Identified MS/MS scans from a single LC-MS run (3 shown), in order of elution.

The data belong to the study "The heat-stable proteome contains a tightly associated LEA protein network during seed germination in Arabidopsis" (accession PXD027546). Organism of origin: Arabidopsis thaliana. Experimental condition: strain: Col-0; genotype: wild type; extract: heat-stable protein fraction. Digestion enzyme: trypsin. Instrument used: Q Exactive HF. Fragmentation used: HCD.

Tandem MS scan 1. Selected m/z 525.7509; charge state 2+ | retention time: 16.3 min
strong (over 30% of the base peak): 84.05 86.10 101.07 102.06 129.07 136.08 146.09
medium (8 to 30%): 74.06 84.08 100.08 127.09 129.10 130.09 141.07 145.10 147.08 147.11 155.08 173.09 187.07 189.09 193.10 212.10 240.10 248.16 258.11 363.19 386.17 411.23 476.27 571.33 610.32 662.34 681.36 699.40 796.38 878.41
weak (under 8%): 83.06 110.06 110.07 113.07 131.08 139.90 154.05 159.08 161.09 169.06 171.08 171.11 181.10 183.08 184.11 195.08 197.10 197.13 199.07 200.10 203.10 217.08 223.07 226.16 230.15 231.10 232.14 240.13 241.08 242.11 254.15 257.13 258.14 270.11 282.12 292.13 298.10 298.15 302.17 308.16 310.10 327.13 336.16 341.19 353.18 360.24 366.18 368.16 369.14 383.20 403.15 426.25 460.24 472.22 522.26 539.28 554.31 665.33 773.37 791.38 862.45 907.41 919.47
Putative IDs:
* ATSEGEISEK: 90%
PTMs: none | Formula: C42H71N11O20 | Calculated mass: 1049.4877 Da
Annotation: 74.06 -> immonium T, 84.05 -> immonium E-H2O, 84.08 -> immonium K-NH3, 86.10 -> immonium L/I, 102.06 -> immonium E, 129.10 -> y1-H2O, 130.09 -> y1-NH3, 145.10 -> a2, 147.11 -> y1, 155.08 -> b2-H2O, 173.09 -> b2, 242.11 -> b3-H2O, 258.14 -> y2-H2O, 363.19 -> y3, 476.27 -> y4, 662.34 -> y6, 773.37 -> y7-H2O, 791.38 -> y7, 878.41 -> y8

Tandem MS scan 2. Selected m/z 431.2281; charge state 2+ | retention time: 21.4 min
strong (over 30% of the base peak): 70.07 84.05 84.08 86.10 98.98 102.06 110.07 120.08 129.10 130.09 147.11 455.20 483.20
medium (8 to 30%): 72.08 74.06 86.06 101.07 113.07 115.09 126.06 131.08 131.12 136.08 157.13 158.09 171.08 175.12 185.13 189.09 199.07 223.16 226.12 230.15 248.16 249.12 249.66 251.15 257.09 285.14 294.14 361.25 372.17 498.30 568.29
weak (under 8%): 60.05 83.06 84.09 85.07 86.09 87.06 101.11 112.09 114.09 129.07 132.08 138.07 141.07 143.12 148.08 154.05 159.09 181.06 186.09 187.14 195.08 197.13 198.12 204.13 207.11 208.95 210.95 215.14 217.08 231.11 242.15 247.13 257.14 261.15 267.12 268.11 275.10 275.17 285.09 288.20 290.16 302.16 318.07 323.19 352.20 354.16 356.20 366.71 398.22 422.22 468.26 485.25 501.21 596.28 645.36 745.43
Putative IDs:
* ESFHITK: 95%
PTMs: none | Formula: C39H60N10O12 | Calculated mass: 860.4392 Da
Annotation: 60.05 -> immonium S, 74.06 -> immonium T, 84.05 -> immonium E-H2O, 84.08 -> immonium K-NH3, 86.10 -> immonium L/I, 101.11 -> immonium K, 102.06 -> a1, 110.07 -> immonium H, 120.08 -> immonium F, 129.10 -> y1-H2O, 130.09 -> y1-NH3, 147.11 -> y1, 189.09 -> a2, 199.07 -> b2-H2O, 217.08 -> b2, 230.15 -> y2-H2O, 248.16 -> y2, 249.66 -> y4(2+), 323.19 -> y5(2+), 352.20 -> int. HIT, 354.16 -> int. SFH-H2O, 361.25 -> y3, 366.71 -> y6(2+), 372.17 -> int. SFH, 398.22 -> int. FHI, 422.22 -> precursor-H2O(2+), 483.20 -> b4-H2O, 485.25 -> int. SFHI, 498.30 -> y4, 501.21 -> b4, 596.28 -> b5-H2O

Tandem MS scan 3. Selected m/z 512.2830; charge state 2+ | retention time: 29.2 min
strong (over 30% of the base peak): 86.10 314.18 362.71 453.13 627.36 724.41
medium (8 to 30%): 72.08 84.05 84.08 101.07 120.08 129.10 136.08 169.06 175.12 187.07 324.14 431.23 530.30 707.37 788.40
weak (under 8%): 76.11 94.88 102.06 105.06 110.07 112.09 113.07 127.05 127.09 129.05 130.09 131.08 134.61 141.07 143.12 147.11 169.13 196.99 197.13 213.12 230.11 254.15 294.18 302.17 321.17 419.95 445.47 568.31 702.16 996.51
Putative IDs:
* EGIPPVQQR: 95%
PTMs: none | Formula: C44H74N14O14 | Calculated mass: 1022.5509 Da
Annotation: 72.08 -> immonium V, 84.05 -> immonium E-H2O, 86.10 -> immonium L/I, 101.07 -> immonium Q, 102.06 -> a1, 112.09 -> immonium R-NH3, 169.06 -> b2-H2O, 169.13 -> int. PV-CO, 175.12 -> y1, 187.07 -> b2, 197.13 -> int. PV, 314.18 -> y5(2+), 362.71 -> y6(2+), 431.23 -> y3, 530.30 -> y4, 627.36 -> y5, 724.41 -> y6